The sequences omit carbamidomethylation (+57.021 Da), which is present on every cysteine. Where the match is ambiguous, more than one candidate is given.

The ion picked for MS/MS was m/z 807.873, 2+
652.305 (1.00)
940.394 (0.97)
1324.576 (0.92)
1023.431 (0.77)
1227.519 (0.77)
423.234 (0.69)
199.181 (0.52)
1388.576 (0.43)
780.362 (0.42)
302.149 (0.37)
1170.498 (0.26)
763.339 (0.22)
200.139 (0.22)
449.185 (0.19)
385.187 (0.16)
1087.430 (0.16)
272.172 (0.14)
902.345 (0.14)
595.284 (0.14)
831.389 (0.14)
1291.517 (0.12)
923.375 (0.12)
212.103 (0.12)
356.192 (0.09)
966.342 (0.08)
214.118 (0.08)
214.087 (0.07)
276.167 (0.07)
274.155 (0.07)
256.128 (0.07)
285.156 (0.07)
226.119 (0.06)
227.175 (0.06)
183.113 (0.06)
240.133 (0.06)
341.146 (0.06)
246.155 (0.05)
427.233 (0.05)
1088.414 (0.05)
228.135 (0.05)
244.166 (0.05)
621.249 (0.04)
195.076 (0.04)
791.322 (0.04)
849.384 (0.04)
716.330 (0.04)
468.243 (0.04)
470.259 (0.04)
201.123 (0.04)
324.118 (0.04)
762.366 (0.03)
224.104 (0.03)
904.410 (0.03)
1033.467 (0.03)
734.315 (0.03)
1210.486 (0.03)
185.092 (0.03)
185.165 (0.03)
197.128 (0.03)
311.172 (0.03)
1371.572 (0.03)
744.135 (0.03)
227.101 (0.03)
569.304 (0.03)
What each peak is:
- 276.167: y2
- 423.234: y3
- 595.284: y5
- 652.305: y6
- 780.362: y7
- 940.394: y8
- 1087.430: y9
- 1291.517: y11
- 1388.576: y12
- 227.175: b2
- 763.339: y7-NH3
- 923.375: y8-NH3
- 1023.431: y9-CH4SO
- 1170.498: y10-CH4SO
- 1227.519: y11-CH4SO
- 1324.576: y12-CH4SO
- 199.181: a2
- 302.149: int PGF
- 449.185: int PGFM[Oxidation]
Proposed sequence: IIPGFM[Oxidation]CQGGDFTR
Conf.: 0.99
Mods: oxidation on M6
Molecular formula: C70H107N19O21S2
Calculated mass: 1613.7330 Da
Cleavages seen: 9 of 13
Precursor neutral mass: 1613.731 Da
Order not fixed by the main ion series: G4-F5, G10-D11, T13-R14

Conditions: The sample is from Homo sapiens. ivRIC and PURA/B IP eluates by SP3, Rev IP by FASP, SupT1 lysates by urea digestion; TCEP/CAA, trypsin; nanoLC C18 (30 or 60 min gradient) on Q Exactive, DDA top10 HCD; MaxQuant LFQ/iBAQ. Recorded for this sample: strain: SupT1; material: whole-cell lysate; dataset: whole-cell proteome. Protease used: trypsin. For these measurements the instrument was Q Exactive. Processing: isotope clusters collapsed and converted to charge 1; other peaks left as measured.